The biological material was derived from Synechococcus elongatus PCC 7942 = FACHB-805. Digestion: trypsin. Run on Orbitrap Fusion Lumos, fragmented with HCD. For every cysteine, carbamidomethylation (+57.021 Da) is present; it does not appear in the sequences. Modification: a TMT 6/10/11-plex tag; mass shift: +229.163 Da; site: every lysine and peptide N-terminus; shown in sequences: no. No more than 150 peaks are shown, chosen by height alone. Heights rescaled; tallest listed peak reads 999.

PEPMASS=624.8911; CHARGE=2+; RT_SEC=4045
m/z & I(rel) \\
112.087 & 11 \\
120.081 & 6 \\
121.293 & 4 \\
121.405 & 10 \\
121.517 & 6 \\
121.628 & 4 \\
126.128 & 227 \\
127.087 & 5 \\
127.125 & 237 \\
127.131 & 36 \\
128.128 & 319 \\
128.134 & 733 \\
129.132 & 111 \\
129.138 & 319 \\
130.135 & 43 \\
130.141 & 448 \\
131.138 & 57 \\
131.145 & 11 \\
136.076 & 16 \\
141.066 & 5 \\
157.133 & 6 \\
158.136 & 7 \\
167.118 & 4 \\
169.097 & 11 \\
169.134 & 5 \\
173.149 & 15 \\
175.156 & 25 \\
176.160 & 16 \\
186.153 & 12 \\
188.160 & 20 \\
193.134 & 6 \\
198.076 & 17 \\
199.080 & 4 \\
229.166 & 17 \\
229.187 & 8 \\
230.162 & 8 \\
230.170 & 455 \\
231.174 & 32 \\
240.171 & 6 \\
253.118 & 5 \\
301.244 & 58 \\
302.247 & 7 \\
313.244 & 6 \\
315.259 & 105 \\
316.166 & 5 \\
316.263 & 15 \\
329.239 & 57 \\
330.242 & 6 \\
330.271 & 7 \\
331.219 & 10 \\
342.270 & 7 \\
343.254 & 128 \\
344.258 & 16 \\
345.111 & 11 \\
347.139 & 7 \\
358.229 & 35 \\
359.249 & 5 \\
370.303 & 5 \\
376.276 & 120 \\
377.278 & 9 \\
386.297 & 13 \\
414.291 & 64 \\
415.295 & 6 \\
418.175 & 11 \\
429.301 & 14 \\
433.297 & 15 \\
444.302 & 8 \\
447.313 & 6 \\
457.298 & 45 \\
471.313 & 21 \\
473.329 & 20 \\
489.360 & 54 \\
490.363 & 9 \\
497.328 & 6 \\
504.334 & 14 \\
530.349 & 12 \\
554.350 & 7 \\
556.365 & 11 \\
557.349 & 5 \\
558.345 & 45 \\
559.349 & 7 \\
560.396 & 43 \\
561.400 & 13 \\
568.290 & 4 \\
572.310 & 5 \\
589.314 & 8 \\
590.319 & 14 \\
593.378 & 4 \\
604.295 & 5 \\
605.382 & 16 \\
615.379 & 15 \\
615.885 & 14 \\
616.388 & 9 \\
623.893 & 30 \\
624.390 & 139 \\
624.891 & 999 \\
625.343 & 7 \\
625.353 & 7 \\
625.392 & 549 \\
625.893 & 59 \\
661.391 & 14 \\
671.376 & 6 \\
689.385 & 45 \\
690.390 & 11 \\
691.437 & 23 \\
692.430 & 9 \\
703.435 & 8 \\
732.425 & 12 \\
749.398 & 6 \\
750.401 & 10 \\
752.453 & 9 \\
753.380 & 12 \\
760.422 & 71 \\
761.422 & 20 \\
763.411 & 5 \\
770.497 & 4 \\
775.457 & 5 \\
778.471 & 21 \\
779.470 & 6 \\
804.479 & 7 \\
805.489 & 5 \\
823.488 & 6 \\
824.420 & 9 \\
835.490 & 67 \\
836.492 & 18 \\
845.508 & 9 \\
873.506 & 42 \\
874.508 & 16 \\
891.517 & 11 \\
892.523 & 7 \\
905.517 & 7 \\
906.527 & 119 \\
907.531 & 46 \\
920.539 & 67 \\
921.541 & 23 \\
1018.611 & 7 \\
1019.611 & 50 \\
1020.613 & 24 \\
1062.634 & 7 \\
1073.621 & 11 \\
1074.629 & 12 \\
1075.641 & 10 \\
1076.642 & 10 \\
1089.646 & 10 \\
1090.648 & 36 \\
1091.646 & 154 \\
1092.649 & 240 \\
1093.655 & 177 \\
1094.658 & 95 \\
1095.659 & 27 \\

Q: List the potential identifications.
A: IAGSMAIK
Match confidence: 99%

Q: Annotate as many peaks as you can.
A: 126.128 = reporter ion | 127.125 = reporter ion | 127.131 = reporter ion | 128.128 = reporter ion | 128.134 = reporter ion | 129.132 = reporter ion | 129.138 = reporter ion | 130.135 = reporter ion | 130.141 = reporter ion | 131.138 = reporter ion | 131.145 = reporter ion | 230.170 = whole tag | 231.174 = whole tag M+1 | 315.259 = a1+ | 316.166 = int MAI | 316.263 = a1+ M+1 | 343.254 = b1+ | 344.258 = b1+ M+1 | 347.139 = int AGSM | 359.249 = y1-NH3+ | 376.276 = y1+ | 377.278 = y1+ M+1 | 386.297 = a2+ | 414.291 = b2+ | 415.295 = b2+ M+1 | 471.313 = b3+ | 489.360 = y2+ | 490.363 = y2+ M+1 | 530.349 = a4+ | 558.345 = b4+ | 559.349 = b4+ M+1 | 560.396 = y3+ | 561.400 = y3+ M+1 | 624.891 = p++ | 625.392 = p++ M+1 | 625.893 = p++ M+2 | 661.391 = a5+ | 671.376 = b5-H2O+ | 689.385 = b5+ | 690.390 = b5+ M+1 | 691.437 = y4+ | 692.430 = y4+ M+1 | 732.425 = a6+ | 760.422 = b6+ | 761.422 = b6+ M+1 | 778.471 = y5+ | 779.470 = y5+ M+1 | 835.490 = y6+ | 836.492 = y6+ M+1 | 845.508 = a7+ | 873.506 = b7+ | 874.508 = b7+ M+1 | 906.527 = y7+ | 907.531 = y7+ M+1

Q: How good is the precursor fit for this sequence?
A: Computed m/z 624.8911, giving -0.1 ppm error.

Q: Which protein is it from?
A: Elongation factor G (fusA, Q31PV4), residues 583 to 590.

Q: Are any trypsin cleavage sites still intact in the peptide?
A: Missed cleavages: none.

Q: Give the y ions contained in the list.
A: y1, y2, y3, y4, y5, y6 and y7.